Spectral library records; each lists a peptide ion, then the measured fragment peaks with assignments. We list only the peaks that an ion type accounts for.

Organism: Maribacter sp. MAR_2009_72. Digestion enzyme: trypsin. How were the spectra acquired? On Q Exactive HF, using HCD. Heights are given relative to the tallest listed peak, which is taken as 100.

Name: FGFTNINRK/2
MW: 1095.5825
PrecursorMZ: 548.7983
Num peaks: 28
84.081 5 imm. K-NH3
86.096 3 imm. L/I
120.081 100 imm. F
129.102 4 y1-H2O
147.111 3 y1
177.102 12 a2
205.097 19 b2
221.128 10 internal-FT-CO
249.122 4 internal-FT
322.695 3 y5++
352.163 4 b3
364.212 2 y6-H2O++
373.219 11 y6++
417.256 13 y3
437.747 4 y7-H2O++
446.753 16 y7++
466.261 6 y8-H2O++
466.752 4 y8-NH3++
475.264 19 y8++
530.340 12 y4
539.795 5 prec-H2O++
540.286 6 prec-NH3++
627.353 5 y5-NH3
644.381 23 y5
728.408 6 y6-NH3
745.430 32 y6
892.501 5 y7
949.519 10 y8
Certainty: 99%

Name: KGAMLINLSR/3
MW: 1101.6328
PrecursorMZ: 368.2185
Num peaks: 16
84.081 19 imm. K-NH3
86.097 100 imm. L/I
87.056 6 imm. N
104.053 3 imm. M
120.081 19 b3-H2O++
158.091 3 y1-NH3
175.119 13 y1
260.107 5 internal-GAM
262.151 10 y2
375.235 11 y3
388.201 10 b4
472.250 12 y4-NH3
489.277 34 y4
501.285 31 b5
585.334 3 y5-NH3
602.357 3 y5
Certainty: 99%